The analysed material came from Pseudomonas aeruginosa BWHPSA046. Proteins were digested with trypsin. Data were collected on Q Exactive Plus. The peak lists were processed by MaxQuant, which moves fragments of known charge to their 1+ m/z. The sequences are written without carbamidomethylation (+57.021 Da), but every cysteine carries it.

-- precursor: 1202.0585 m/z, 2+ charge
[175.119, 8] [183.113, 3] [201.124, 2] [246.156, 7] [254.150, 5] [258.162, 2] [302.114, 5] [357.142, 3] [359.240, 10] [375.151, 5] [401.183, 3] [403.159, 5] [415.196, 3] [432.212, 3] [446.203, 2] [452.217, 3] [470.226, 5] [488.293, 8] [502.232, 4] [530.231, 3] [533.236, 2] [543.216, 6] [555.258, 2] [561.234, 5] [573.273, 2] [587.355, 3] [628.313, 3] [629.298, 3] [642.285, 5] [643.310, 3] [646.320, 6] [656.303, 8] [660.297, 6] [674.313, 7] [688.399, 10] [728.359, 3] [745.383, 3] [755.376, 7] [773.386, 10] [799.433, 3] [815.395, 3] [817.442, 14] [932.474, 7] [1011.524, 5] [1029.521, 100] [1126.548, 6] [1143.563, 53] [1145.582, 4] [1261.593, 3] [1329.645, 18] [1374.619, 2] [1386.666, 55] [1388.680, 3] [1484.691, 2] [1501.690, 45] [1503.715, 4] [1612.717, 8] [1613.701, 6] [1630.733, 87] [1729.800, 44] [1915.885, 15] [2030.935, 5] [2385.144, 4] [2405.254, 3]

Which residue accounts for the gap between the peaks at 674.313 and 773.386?
gap=99.073; residue=valine (V); residue mass=99.068

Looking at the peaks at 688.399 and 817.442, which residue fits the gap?
The match is glutamate (E): gap 129.043, residue mass 129.043.

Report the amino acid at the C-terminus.
Arginine, i.e. R.

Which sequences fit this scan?
LSATDWVEDGWNPDETVELAR [0.99]

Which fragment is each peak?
[(175.119, "y1"), (183.113, "b2-H2O"), (201.124, "b2"), (246.156, "y2"), (254.150, "b3-H2O"), (302.114, "int DW"), (359.240, "y3"), (375.151, "int SATD"), (401.183, "int DWV"), (403.159, "int TDW"), (415.196, "int WVE"), (470.226, "b5-H2O"), (502.232, "int TDWV"), (587.355, "y5"), (646.320, "a6"), (656.303, "b6-H2O"), (674.313, "b6"), (688.399, "y6"), (745.383, "a7"), (755.376, "b7-H2O"), (773.386, "b7"), (799.433, "y7-H2O"), (817.442, "y7"), (932.474, "y8"), (1029.521, "y9"), (1126.548, "y10-NH3"), (1143.563, "y10"), (1329.645, "y11"), (1386.666, "y12"), (1501.690, "y13"), (1612.717, "y14-H2O"), (1613.701, "y14-NH3"), (1630.733, "y14"), (1729.800, "y15"), (1915.885, "y16")]